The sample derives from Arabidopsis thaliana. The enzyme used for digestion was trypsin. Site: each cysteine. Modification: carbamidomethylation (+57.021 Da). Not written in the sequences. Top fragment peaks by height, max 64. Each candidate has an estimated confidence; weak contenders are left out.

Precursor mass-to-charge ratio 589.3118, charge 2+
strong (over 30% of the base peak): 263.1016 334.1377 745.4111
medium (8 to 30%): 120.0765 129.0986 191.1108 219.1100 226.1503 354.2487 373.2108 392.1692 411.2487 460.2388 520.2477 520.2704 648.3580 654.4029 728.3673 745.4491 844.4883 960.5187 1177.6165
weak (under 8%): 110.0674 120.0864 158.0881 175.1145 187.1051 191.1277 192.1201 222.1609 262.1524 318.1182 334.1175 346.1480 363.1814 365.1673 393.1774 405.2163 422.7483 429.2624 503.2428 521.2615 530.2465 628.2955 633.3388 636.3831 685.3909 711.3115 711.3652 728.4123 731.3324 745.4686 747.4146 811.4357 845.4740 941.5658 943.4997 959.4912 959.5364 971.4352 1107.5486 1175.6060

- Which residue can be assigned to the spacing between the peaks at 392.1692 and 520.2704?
  The distance between the peaks is 128.1012, which fits the residue mass of lysine (K), 128.0950.

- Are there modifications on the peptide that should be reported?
  No, there is none to report.

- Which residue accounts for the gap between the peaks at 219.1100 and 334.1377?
  Delta = 115.0277; match: aspartate (D) (residue mass 115.0269).

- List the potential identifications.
  AFDVPKKGCR, 99%

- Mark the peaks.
  219.1100 -> b(2) | 263.1016 -> internal FD | 318.1182 -> y(2)-NH3 | 334.1377 -> b(3) | 354.2487 -> internal PKK | 373.2108 -> y(6)++ | 392.1692 -> y(3) | 422.7483 -> y(7)++ | 503.2428 -> y(4)-NH3 | 520.2704 -> y(4) | 648.3580 -> y(5) | 745.4111 -> y(6) | 844.4883 -> y(7) | 959.4912 -> y(8) | 1177.6165 -> precursor

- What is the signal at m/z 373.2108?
  At m/z 373.2108: y(6)++, corresponding to the last 6 residues (PKKGCR), charge 2+.

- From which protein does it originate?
  Peptidyl-prolyl cis-trans isomerase CYP20-3, chloroplastic (CYP20-3, P34791), residues 240 to 249 (not unique: other genes encoding it, 2).

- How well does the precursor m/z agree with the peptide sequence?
  By calculation the m/z is 589.3110, which means an error of +1.4 ppm.